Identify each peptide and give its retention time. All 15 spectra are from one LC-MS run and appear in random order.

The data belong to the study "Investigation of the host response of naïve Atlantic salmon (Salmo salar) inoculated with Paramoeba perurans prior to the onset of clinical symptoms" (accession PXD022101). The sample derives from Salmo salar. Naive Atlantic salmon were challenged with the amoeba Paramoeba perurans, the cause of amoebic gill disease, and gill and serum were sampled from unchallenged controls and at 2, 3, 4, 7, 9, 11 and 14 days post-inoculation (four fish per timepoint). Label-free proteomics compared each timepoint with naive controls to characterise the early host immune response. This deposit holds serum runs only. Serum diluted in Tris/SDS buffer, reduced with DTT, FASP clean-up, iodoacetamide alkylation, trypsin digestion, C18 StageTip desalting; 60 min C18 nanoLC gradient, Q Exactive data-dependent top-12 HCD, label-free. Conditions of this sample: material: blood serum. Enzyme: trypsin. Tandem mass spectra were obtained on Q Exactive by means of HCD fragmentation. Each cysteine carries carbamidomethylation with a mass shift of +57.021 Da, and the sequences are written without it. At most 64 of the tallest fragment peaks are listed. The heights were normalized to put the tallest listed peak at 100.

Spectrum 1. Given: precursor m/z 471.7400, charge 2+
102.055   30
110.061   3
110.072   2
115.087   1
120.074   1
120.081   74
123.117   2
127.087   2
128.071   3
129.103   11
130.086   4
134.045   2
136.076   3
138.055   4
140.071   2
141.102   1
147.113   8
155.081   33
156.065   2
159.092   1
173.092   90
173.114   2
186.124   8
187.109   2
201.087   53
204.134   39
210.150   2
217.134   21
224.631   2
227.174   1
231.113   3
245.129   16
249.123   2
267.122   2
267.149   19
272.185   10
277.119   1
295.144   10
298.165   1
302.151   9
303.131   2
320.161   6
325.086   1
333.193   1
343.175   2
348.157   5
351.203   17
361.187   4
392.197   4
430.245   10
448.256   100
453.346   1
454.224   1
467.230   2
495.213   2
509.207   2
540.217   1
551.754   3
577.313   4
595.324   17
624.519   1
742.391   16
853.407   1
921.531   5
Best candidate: AEFFPFGK
Estimated confidence: 99%
Marked peaks: {"immonium E": 102.055, "immonium F": 120.081, "y1-18": 129.103, "y1-17": 130.086, "y1": 147.113, "a2": 173.092, "y2-18": 186.124, "y2-17": 187.109, "b2": 201.087, "y2": 204.134, "internal-FP-28": 217.134, "y4^2": 224.631, "internal-FP": 245.129, "internal-EF-28": 249.123, "internal-FF-28": 267.149, "internal-EF": 277.119, "internal-FF": 295.144, "y5^2": 298.165, "internal-PFG": 302.151, "a3": 320.161, "y3-18": 333.193, "b3": 348.157, "y3": 351.203, "internal-FFP": 392.197, "y4-18": 430.245, "y4": 448.256, "y5": 595.324, "y6": 742.391}
tR = 40.0 min

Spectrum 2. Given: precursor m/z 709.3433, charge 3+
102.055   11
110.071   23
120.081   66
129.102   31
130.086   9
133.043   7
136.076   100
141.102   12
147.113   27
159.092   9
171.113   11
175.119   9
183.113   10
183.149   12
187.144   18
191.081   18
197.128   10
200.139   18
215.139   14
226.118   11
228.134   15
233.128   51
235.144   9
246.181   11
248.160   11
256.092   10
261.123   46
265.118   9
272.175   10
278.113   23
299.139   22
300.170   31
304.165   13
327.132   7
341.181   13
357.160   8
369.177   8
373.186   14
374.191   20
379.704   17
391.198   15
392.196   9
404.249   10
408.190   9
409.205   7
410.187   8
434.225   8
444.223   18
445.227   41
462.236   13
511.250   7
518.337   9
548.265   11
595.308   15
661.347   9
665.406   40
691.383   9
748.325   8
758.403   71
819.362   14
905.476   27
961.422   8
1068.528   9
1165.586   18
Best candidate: YNLAGDNAAAPYFPLNGETK
Estimated confidence: 99%
Marked peaks: {"immonium E": 102.055, "immonium F": 120.081, "y1-18": 129.102, "y1-17": 130.086, "immonium Y": 136.076, "y1": 147.113, "internal-NL-28": 200.139, "internal-NL": 228.134, "internal-PY-28": 233.128, "y2": 248.160, "internal-PY": 261.123, "b2": 278.113, "b3-18": 373.186, "y7^2": 379.704, "b3": 391.198, "internal-PYF": 408.190, "y4": 434.225, "b4-18": 444.223, "b4": 462.236, "internal-PLNGE": 511.250, "y5": 548.265, "y6": 661.347, "b7": 748.325, "y7": 758.403, "b8": 819.362, "y8": 905.476, "b10": 961.422, "y9": 1068.528, "y10": 1165.586}
tR = 41.2 min

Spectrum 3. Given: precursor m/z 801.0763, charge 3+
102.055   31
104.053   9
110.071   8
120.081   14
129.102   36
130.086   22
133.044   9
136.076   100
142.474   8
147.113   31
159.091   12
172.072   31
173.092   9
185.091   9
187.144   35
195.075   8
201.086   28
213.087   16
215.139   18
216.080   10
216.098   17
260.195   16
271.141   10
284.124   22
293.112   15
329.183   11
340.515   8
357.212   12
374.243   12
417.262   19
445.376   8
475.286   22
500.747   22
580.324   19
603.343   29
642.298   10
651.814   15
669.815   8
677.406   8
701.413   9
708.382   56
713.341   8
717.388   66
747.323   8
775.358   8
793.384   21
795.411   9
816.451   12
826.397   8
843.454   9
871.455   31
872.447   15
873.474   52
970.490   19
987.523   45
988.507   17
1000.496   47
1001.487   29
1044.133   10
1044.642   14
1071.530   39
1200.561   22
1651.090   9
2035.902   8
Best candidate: RFLYQYEAETLNGVNGATNLK
Estimated confidence: 99%
Marked peaks: {"immonium E": 102.055, "immonium F": 120.081, "y1-18": 129.102, "y1-17": 130.086, "immonium Y": 136.076, "y1": 147.113, "internal-NG": 172.072, "internal-AT": 173.092, "internal-TL-28": 187.144, "internal-EA": 201.086, "internal-TL": 215.139, "internal-TN": 216.098, "y2": 260.195, "internal-NGV": 271.141, "internal-YE": 293.112, "internal-TLN": 329.183, "y3-17": 357.212, "y3": 374.243, "b3": 417.262, "y4": 475.286, "b7^2": 500.747, "b4": 580.324, "y6": 603.343, "b10-18^2": 642.298, "b5": 708.382, "y7": 717.388, "b13^2": 793.384, "parent-17^3": 795.411, "y8": 816.451, "a6": 843.454, "b6": 871.455, "y9": 873.474, "y10-17": 970.490, "y10": 987.523, "b7": 1000.496, "b8": 1071.530, "b9": 1200.561}
tR = 37.4 min

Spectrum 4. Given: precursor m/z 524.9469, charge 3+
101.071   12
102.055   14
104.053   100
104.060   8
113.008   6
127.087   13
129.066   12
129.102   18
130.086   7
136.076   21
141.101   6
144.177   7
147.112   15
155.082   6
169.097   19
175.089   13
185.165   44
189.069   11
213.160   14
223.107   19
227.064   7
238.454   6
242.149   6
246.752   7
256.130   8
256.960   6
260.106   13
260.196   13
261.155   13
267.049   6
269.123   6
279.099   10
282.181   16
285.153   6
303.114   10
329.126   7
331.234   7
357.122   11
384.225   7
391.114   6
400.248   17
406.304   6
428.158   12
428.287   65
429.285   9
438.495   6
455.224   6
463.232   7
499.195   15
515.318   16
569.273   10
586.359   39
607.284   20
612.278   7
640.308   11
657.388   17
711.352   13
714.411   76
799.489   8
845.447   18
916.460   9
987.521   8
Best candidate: VIGNMAAAMGAASPALK
Estimated confidence: 99%
Marked peaks: {"internal-GA-28": 101.071, "immonium M": 104.053, "internal-GA": 129.066, "y1-18": 129.102, "y1-17": 130.086, "internal-PA-28": 141.101, "y1": 147.112, "internal-PA": 169.097, "a2": 185.165, "internal-MG": 189.069, "b2": 213.160, "internal-ASP": 256.130, "internal-AMG": 260.106, "y2": 260.196, "internal-PAL": 282.181, "internal-IGN": 285.153, "internal-GNM": 303.114, "y3": 331.234, "b4": 384.225, "y4": 428.287, "y5": 515.318, "b6-17": 569.273, "y6": 586.359, "b7-17": 640.308, "y7": 657.388, "b8-17": 711.352, "y8": 714.411, "y9": 845.447, "y11": 987.521}
tR = 36.7 min

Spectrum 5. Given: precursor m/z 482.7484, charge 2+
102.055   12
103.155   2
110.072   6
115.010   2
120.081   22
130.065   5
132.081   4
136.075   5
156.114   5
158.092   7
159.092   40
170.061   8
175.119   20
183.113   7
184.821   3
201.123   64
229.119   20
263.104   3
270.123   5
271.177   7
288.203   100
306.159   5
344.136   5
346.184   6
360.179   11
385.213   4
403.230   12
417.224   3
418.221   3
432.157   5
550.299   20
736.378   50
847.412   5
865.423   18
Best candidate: VEWFDLR
Estimated confidence: 99%
Marked peaks: {"immonium E": 102.055, "immonium F": 120.081, "y1-17": 158.092, "immonium W": 159.092, "y1": 175.119, "a2": 201.123, "b2": 229.119, "internal-FD": 263.104, "y2-17": 271.177, "y2": 288.203, "y5-17^2": 360.179, "y3": 403.230, "y4": 550.299, "y5": 736.378, "y6-18": 847.412, "y6": 865.423}
tR = 41.3 min

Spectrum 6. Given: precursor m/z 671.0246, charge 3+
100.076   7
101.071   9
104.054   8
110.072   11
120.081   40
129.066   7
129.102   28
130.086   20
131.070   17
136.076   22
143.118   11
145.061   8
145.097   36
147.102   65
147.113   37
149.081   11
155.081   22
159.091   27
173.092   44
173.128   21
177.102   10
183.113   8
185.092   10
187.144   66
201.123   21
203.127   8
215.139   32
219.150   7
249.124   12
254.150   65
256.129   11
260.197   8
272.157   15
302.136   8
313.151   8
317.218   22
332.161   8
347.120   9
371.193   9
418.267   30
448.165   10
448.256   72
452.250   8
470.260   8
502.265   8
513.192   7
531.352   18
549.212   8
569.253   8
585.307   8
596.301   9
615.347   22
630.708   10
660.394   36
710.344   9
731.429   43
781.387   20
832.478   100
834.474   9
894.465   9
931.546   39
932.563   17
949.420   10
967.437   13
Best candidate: ATVFTTSGSDIVTAELTGIK
Estimated confidence: 99%
Marked peaks: {"immonium F": 120.081, "y1-18": 129.102, "y1-17": 130.086, "internal-SG": 145.061, "a2": 145.097, "y1": 147.113, "b2-18": 155.081, "b2": 173.092, "internal-LT-28": 187.144, "y4-17^2": 201.123, "internal-LT": 215.139, "internal-FT": 249.124, "b3-18": 254.150, "y2": 260.197, "internal-TAE": 302.136, "y3": 317.218, "internal-SGSD": 347.120, "y4": 418.267, "b5-18": 502.265, "y5": 531.352, "y6": 660.394, "y7": 731.429, "y8": 832.478, "y9": 931.546, "b10-18": 949.420, "b10": 967.437}
tR = 47.6 min

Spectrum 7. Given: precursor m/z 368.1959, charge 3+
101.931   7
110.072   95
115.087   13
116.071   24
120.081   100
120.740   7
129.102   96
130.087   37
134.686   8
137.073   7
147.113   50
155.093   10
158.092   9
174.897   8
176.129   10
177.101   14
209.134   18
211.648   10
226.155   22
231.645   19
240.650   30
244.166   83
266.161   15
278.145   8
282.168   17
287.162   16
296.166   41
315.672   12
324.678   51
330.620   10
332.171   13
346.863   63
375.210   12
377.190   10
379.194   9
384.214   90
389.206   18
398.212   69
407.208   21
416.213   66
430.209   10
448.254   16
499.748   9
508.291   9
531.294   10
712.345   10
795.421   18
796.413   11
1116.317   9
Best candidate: HKLEM(ox)GFPK
Estimated confidence: 99%
Marked peaks: {"immonium H": 110.072, "immonium F": 120.081, "y1-18": 129.102, "y1-17": 130.087, "y1": 147.113, "y2-18": 226.155, "y2": 244.166, "b2": 266.161, "parent-64^3": 346.863, "b7^2": 430.209, "y4": 448.254, "b4": 508.291, "y5-64": 531.294, "b6": 712.345}
tR = 13.1 min

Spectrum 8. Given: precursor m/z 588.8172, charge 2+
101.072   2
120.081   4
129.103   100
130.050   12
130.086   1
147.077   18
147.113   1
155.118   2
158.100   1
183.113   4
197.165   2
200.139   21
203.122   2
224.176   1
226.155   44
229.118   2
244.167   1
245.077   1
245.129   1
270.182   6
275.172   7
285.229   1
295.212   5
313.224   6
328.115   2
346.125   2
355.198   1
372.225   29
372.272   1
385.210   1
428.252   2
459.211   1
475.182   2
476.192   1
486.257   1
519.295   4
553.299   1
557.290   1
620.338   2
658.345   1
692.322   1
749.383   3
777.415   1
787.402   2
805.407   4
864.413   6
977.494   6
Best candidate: AKIDETFPKQ
Estimated confidence: 99%
Marked peaks: {"immonium Q": 101.072, "immonium F": 120.081, "y1-17": 130.050, "y1": 147.077, "b2-17": 183.113, "b2": 200.139, "internal-PK": 226.155, "internal-ID": 229.118, "internal-DE": 245.077, "internal-FP": 245.129, "y2": 275.172, "a3": 285.229, "b3-18": 295.212, "b3": 313.224, "internal-DET-18": 328.115, "internal-DET": 346.125, "y3-17": 355.198, "y3": 372.225, "b4": 428.252, "internal-IDET": 459.211, "internal-KIDE": 486.257, "y4": 519.295, "y9^2": 553.299, "b5": 557.290, "y5": 620.338, "b6": 658.345, "y6": 749.383, "a7": 777.415, "b7-18": 787.402, "b7": 805.407, "y7": 864.413, "y8": 977.494}
tR = 18.6 min

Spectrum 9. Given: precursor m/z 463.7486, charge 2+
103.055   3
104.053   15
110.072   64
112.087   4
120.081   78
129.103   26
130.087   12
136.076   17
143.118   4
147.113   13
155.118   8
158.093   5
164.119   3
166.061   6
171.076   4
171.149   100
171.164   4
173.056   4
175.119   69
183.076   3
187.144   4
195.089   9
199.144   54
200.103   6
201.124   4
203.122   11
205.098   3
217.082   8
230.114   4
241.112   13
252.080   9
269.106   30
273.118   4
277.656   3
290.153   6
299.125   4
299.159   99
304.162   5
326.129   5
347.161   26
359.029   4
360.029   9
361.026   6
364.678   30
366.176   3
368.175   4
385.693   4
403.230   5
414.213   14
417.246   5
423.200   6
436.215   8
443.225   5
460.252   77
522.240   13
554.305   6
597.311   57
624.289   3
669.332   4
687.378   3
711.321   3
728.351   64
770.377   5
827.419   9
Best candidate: VVMHGLDR
Estimated confidence: 99%
Marked peaks: {"immonium M": 104.053, "immonium H": 110.072, "immonium R-17": 112.087, "y1-17": 158.093, "a2": 171.149, "y1": 175.119, "internal-HG": 195.089, "b2": 199.144, "internal-MH-28": 241.112, "internal-MH": 269.106, "y2-17": 273.118, "y5-18^2": 290.153, "y5^2": 299.159, "internal-MHG": 326.129, "y6^2": 364.678, "internal-VMH": 368.175, "y3": 403.230, "y7^2": 414.213, "internal-HGLD": 423.200, "y4-17": 443.225, "y4": 460.252, "y5": 597.311, "y6-17": 711.321, "y6": 728.351, "y7": 827.419}
tR = 15.1 min

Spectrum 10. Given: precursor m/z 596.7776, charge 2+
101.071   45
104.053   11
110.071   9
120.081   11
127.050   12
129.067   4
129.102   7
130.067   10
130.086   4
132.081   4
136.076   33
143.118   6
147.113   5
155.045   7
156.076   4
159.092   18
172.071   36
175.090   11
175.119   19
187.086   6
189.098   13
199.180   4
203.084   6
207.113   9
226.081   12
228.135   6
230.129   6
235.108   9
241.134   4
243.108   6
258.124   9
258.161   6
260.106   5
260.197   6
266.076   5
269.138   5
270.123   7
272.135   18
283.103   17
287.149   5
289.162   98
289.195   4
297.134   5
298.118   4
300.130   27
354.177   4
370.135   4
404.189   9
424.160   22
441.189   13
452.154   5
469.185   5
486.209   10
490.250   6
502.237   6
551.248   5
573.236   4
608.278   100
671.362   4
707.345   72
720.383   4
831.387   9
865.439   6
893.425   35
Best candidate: GNQWVGFDNR
Estimated confidence: 99%
Marked peaks: {"immonium Q": 101.071, "immonium F": 120.081, "b2-17": 155.045, "immonium W": 159.092, "b2": 172.071, "y1": 175.119, "internal-NQ": 243.108, "a3": 272.135, "b3-17": 283.103, "y2": 289.162, "b3": 300.130, "y6^2": 354.177, "y3": 404.189, "b4-17": 469.185, "b4": 486.209, "y8-18^2": 502.237, "y5": 608.278, "y6": 707.345, "y7": 893.425}
tR = 28.9 min

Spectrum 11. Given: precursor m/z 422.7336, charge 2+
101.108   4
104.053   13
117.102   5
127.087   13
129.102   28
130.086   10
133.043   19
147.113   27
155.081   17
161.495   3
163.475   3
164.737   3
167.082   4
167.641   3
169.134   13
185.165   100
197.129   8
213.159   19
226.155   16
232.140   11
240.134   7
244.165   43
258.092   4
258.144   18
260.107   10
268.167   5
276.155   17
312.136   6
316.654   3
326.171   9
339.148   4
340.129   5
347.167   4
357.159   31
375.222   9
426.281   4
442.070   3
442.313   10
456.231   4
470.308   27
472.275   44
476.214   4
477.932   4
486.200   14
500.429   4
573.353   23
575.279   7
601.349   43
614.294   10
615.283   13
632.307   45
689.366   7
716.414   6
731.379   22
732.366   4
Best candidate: IVCPVEK
Estimated confidence: 99%
Marked peaks: {"immonium K": 101.108, "y1-18": 129.102, "y1-17": 130.086, "immonium C(cam)": 133.043, "y1": 147.113, "internal-PV-28": 169.134, "a2": 185.165, "internal-PV": 197.129, "b2": 213.159, "internal-CP": 258.092, "y2-18": 258.144, "internal-VC": 260.107, "y2": 276.155, "y5^2": 316.654, "internal-PVE": 326.171, "internal-VCP": 357.159, "y3": 375.222, "y4": 472.275, "internal-CPVE": 486.200, "y5-18": 614.294, "y5-17": 615.283, "y5": 632.307, "y6": 731.379}
tR = 14.3 min

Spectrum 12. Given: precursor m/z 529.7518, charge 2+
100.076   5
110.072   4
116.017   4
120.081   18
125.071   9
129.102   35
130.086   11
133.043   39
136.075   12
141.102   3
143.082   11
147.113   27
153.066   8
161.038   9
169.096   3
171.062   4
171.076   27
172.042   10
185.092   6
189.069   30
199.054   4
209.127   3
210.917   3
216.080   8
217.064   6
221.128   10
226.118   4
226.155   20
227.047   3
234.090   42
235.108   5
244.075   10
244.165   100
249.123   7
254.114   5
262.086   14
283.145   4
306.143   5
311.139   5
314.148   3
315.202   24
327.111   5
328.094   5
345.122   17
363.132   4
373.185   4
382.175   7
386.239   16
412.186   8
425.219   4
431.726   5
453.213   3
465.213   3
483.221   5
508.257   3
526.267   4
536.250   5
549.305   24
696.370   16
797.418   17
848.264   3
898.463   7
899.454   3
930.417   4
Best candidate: CTTFYAAPK
Estimated confidence: 99%
Marked peaks: {"immonium F": 120.081, "y1-18": 129.102, "y1-17": 130.086, "a1": 133.043, "immonium Y": 136.075, "internal-AP-28": 141.102, "internal-AA": 143.082, "y1": 147.113, "internal-AP": 169.096, "internal-TF-28": 221.128, "y2-18": 226.155, "a2": 234.090, "internal-YA": 235.108, "b2-18": 244.075, "y2": 244.165, "internal-TF": 249.123, "b2": 262.086, "internal-FY-28": 283.145, "internal-YAA": 306.143, "internal-FY": 311.139, "y3": 315.202, "b3-18": 345.122, "b3": 363.132, "internal-FYA": 382.175, "y4": 386.239, "internal-TFY": 412.186, "internal-FYAA": 453.213, "internal-TFYA": 483.221, "y5": 549.305, "y6": 696.370, "y7": 797.418, "y8": 898.463}
tR = 20.7 min

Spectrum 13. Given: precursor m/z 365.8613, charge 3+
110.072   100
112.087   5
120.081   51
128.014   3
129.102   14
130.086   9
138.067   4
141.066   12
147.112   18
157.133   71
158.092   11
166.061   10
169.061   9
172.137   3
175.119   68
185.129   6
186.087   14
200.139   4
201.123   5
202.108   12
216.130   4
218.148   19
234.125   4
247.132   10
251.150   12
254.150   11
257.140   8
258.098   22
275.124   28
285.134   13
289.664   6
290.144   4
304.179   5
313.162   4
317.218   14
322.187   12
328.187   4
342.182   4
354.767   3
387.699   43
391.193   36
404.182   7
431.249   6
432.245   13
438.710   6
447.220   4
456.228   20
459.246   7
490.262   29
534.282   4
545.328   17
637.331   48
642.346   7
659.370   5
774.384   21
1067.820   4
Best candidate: AIHHFVTDR
Estimated confidence: 99%
Marked peaks: {"immonium H": 110.072, "immonium R-17": 112.087, "immonium F": 120.081, "a2": 157.133, "y1-17": 158.092, "y1": 175.119, "b2": 185.129, "internal-VT": 201.123, "internal-HH-28": 247.132, "internal-IH": 251.150, "internal-HF-28": 257.140, "internal-HH": 275.124, "internal-HF": 285.134, "y2": 290.144, "b3-18": 304.179, "b3": 322.187, "y8^3": 342.182, "y6^2": 387.699, "y3": 391.193, "a4": 431.249, "y7-18^2": 447.220, "y7^2": 456.228, "b4": 459.246, "y4": 490.262, "y5": 637.331, "y6": 774.384}
Further peaks fit a co-eluting peptide: ANIDVAK, charge 2, m/z 365.71; its peaks: y1 147.112, b2 186.087, y2 218.148, y3 317.218, y4 432.245, y5 545.328, y6 659.370
tR = 11.8 min

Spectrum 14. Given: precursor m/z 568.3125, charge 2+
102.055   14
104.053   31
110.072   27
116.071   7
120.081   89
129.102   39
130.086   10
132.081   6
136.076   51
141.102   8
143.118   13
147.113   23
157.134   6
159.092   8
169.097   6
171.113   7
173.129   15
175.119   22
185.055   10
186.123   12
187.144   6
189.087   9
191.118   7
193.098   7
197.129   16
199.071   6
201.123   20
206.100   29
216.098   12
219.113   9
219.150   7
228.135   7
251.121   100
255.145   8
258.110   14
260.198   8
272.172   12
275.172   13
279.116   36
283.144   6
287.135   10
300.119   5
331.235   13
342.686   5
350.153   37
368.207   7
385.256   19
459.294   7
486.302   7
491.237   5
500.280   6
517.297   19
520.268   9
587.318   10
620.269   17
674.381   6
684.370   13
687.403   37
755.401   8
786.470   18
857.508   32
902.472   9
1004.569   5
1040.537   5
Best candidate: MFAVGIGEALK
Estimated confidence: 99%
Marked peaks: {"immonium E": 102.055, "immonium M": 104.053, "immonium F": 120.081, "y1-18": 129.102, "y1-17": 130.086, "internal-AV-28": 143.118, "y1": 147.113, "internal-AV": 171.113, "internal-FA-28": 191.118, "internal-FA": 219.113, "internal-AVG": 228.135, "a2": 251.121, "internal-GEA": 258.110, "y2": 260.198, "b2": 279.116, "y3": 331.235, "b3": 350.153, "y5": 517.297, "y7": 687.403, "y8": 786.470, "y9": 857.508, "y10": 1004.569}
tR = 39.7 min

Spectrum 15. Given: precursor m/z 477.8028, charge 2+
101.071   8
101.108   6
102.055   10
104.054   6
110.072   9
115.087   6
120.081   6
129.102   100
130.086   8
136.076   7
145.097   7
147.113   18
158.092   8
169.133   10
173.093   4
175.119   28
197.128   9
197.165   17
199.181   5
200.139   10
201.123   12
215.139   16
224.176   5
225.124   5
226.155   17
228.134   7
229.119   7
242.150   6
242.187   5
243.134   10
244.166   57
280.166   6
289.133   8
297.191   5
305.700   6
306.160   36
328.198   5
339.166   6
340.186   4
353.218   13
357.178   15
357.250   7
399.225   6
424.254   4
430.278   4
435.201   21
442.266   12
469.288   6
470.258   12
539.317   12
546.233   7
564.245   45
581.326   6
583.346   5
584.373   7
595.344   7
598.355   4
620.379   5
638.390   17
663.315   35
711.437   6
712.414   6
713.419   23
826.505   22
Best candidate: KLEVQLPK
Estimated confidence: 99%
Marked peaks: {"immonium Q": 101.071, "a1": 101.108, "immonium E": 102.055, "y1-18": 129.102, "y1-17": 130.086, "y1": 147.113, "b2-18": 224.176, "y2-18": 226.155, "b2": 242.187, "y2": 244.166, "internal-EVQ-18": 339.166, "b3-18": 353.218, "internal-EVQ": 357.178, "y3": 357.250, "parent-17^2": 469.288, "internal-LEVQ": 470.258, "b5-17": 581.326, "y5": 584.373, "b5": 598.355, "b6": 711.437, "y6": 713.419, "y7": 826.505}
tR = 23.6 min